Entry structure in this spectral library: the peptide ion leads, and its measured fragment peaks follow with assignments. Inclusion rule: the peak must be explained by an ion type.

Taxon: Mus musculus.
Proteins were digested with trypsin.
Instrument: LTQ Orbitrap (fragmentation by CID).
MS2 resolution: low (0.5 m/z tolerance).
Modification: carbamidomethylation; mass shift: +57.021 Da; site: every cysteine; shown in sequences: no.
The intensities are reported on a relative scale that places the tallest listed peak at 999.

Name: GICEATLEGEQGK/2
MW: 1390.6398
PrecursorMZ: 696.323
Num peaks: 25
331.32 46 b3
461.31 54 y4
518.32 272 y5
519.33 52 y5+i
611.45 364 y11^2
614.21 40 b6-H2O
632.47 49 b6
647.43 310 y6
648.46 73 y6+i
687.57 999 p-H2O^2
727.46 91 b7-H2O
728.48 39 b7-H2O+i
745.36 103 b7
760.56 96 y7
856.54 112 b8-H2O
861.39 223 y8
874.40 209 b8
931.60 68 b9
932.71 103 y9
933.71 48 y9+i
1043.67 40 y10-H2O
1060.57 73 b10
1061.67 107 y10
1188.63 95 b11
1245.48 55 b12
Est. probability: 0.99

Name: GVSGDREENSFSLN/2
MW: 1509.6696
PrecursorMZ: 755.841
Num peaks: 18
480.43 55 y4
567.21 96 y5
572.23 49 b6
633.52 192 b12^2
681.10 999 y6 or b13-H2O^2
690.04 626 b13^2
746.80 118 p-H2O^2
830.46 130 b8
944.60 138 b9
945.54 65 b9+i
1031.60 172 b10
1032.52 79 b10+i
1178.49 477 b11
1179.54 214 b11+i
1248.48 48 b12-NH3
1265.57 204 b12
1266.48 114 b12+i
1378.79 45 b13
Est. probability: 0.99

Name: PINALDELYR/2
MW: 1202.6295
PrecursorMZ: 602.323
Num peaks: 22
183.09 116 a2
325.28 111 b3
338.28 127 y2
396.29 195 b4
451.31 83 y3
492.33 55 b5-NH3
509.39 152 b5
510.29 43 b5+i
580.34 210 y4
593.61 325 p-H2O^2
624.44 128 b6
625.50 44 b6+i
695.46 498 y5
696.42 201 y5+i
808.53 314 y6
809.56 185 y6+i
866.55 63 b8
879.56 238 y7
880.62 132 y7+i
993.61 999 y8
994.59 576 y8+i
1106.71 46 y9
Est. probability: 0.85
Alternative assignments: PLNALDELYR (0.10)